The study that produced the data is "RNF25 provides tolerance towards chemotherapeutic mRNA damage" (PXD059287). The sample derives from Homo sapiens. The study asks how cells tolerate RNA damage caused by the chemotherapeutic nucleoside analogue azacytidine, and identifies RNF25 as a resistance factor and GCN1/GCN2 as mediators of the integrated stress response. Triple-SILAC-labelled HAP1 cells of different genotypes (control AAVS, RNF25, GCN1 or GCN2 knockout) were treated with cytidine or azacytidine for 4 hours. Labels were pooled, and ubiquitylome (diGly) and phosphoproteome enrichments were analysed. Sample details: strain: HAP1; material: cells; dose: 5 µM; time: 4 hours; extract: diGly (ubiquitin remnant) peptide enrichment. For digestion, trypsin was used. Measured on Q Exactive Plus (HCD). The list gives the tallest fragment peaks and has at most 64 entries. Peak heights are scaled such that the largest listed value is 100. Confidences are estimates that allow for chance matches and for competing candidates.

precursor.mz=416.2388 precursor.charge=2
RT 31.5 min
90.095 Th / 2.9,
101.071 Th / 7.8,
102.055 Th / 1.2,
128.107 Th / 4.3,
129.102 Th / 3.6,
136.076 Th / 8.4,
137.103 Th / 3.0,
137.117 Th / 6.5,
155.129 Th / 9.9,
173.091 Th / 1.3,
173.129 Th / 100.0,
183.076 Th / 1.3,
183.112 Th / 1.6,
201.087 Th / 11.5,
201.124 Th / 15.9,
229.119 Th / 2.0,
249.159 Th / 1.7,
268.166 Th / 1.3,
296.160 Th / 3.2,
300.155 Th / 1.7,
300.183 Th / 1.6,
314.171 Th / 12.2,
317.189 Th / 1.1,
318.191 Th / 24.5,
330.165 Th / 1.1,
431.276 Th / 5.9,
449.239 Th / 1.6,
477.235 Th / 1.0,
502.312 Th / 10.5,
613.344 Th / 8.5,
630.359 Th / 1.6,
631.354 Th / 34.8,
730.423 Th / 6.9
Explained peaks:
y1 +K[Label:13C(6)15N(2)]: 155.129
y2 +Y: 318.191
y3 +L: 431.276
y4 +A: 502.312
y5 +E: 631.354
y6 +V: 730.423
b2 +TV: 201.124
b3 +E: 330.165
y1-H2O: 137.117
y5-H2O: 613.344
b2-H2O: 183.112
a2: 173.129
int. EA-CO: 173.091
int. EA-H2O: 183.076
int. EA: 201.087
int. VE: 229.119
int. EAL-H2O: 296.160
int. VEA: 300.155
int. EAL: 314.171
int. EALY: 477.235
E immonium: 102.055
Y immonium: 136.076
Peptide call: TVEALYK[Label:13C(6)15N(2)]
Conf.: very strong
Lower-ranked matches: none
Modified residues: a heavy SILAC label on K7
Molecular formula: C32[13C]6H62N6[15N]2O12
Theoretical neutral mass: 830.4629 Da
Error: +0.2 ppm
Matched intensity: 90%
Bonds covered: 6 of 6
Taxon: Homo sapiens
Observed mass: 830.463 Da